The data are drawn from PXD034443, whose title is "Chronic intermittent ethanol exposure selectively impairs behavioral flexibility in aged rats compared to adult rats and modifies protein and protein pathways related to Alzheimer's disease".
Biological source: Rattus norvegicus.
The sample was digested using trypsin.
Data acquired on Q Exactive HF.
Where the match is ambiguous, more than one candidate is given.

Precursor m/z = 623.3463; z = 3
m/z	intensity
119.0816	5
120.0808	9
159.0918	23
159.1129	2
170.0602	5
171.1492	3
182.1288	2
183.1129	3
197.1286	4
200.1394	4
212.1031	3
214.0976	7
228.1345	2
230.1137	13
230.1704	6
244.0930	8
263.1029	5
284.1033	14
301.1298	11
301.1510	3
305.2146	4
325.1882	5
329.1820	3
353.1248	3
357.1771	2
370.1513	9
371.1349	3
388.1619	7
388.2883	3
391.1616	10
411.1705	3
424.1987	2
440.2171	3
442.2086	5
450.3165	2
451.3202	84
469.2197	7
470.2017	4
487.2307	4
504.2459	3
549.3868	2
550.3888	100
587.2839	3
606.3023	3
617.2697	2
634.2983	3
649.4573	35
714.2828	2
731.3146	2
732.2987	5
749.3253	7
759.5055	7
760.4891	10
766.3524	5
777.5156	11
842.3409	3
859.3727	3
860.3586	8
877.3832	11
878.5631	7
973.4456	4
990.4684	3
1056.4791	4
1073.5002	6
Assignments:
imm(F)	120.0808
imm(W)	159.0918
internal QV-CO	200.1394
internal TQ-H2O	212.1031
internal QV	228.1345
internal TQ	230.1137
internal DQ	244.0930
internal FD	263.1029
b2-NH3	284.1033
b2	301.1298
internal NSV	301.1510
cleaved tag	305.2146
internal TQV	329.1820
internal DQL	357.1771
b3-H2O	370.1513
b3-NH3	371.1349
b3	388.1619
internal FDQ	391.1616
y1	451.3202
b4-H2O	469.2197
b4-NH3	470.2017
b4	487.2307
internal FDQL	504.2459
y2	550.3888
a5	606.3023
b5-NH3	617.2697
b5	634.2983
y3	649.4573
b6-H2O	731.3146
b6-NH3	732.2987
b6	749.3253
y4-H2O	759.5055
y4-NH3	760.4891
y4	777.5156
b7-H2O	859.3727
b7-NH3	860.3586
b7	877.3832
y5	878.5631
b8-NH3	973.4456
b8	990.4684
b9-H2O	1073.5002
Match: WNSVFDQLTQVVK[+304.2071] [confident, 99%]
Mods: a TMTpro tag on K13
Calculated mass: 1867.0164 Da
Bond coverage: 11 of 12
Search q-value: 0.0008
Protein: mitogen-activated protein kinase kinase (Map2k4, A0ABK0L269)
Protein positions: 346-358
Protein's organism: Rattus norvegicus
Observed mass: 1867.017 Da
Stretches of unproven order: W1-N2